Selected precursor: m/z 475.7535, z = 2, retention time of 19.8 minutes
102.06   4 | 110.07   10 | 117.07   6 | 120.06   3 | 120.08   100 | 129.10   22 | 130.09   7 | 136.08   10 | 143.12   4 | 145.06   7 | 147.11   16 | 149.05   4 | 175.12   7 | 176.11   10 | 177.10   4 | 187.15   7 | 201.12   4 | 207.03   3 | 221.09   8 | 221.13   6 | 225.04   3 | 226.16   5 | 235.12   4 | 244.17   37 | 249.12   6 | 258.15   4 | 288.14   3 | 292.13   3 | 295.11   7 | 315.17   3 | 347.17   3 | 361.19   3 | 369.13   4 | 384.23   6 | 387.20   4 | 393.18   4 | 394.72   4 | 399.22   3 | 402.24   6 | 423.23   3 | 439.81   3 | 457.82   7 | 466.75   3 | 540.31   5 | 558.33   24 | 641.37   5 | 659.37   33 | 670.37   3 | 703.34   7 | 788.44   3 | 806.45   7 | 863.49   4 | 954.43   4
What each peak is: 147.11 y1, 244.17 y2, 402.24 y4, 558.33 y6, 659.37 y7, 806.45 y8, 145.06 b2, 292.13 b3, 393.18 b4, 129.10 y1-H2O, 130.09 y1-NH3, 226.16 y2-H2O, 384.23 y4-H2O, 540.31 y6-H2O, 641.37 y7-H2O, 788.44 y8-H2O, 394.72 y8-H2O²⁺, 423.23 y9-H2O²⁺, 117.07 a2, 221.13 internal FT-CO, 249.12 internal FT, 258.15 internal TGV, 315.17 internal TGVG, 120.08 immonium F
Peptide: SGFTGVGTPK
Reliability: 0.99
PTMs: none | Elemental formula: C42H67N11O14 | Monoisotopic mass: 949.4869 Da | Error: +5.8 ppm | Share of listed intensity explained: 69% | Bonds covered: 6 of 9 | Measured neutral mass: 949.492 Da

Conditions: Sample species: Saccharomyces cerevisiae. Digestion: trypsin. Ions fragmented via HCD.